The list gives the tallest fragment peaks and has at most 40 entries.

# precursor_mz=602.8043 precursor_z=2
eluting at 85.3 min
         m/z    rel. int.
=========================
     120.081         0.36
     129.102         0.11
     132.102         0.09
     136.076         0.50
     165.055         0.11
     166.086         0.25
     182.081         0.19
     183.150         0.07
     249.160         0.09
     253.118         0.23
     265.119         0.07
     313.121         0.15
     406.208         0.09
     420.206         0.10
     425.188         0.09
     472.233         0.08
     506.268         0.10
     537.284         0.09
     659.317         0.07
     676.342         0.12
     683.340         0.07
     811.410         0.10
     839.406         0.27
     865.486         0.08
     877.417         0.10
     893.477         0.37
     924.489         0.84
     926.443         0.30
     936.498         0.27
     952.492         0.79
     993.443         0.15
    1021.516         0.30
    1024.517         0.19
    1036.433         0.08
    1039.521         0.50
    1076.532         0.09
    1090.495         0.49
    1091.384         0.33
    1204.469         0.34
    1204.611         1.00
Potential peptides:
#1 KDRFEYLSF (prob. 0.99)
Modifications: none
Elemental formula: C57H81N13O16
Error: +1.3 ppm
Intensity explained: 47%
Bond coverage: 4 of 8
Order not fixed by the main ion series: K1-E5
Marked peaks: 924.489 = a(7)+, 952.492 = b(7)+, 1039.521 = b(8)+, 136.076 = Y immonium, 120.081 = F immonium, 1021.516 = b(8)-H2O+, 839.406 = b(6)+, 166.086 = y(1)+, 253.118 = y(2)+, 676.342 = b(5)+, 811.410 = a(6)+, 420.206 = b(6)++, 472.233 = y(7)-H2O++, 659.317 = b(5)-NH3+

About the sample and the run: Taxon: Homo sapiens. Sample conditions: material: primary tumor tissue (large intestine); clinical group: colorectal adenocarcinoma; extract: HLA class I peptides (W6/32 immunoprecipitation). The spectra come from peptides that were not subjected to protease digestion. Data were collected on Orbitrap Ascend.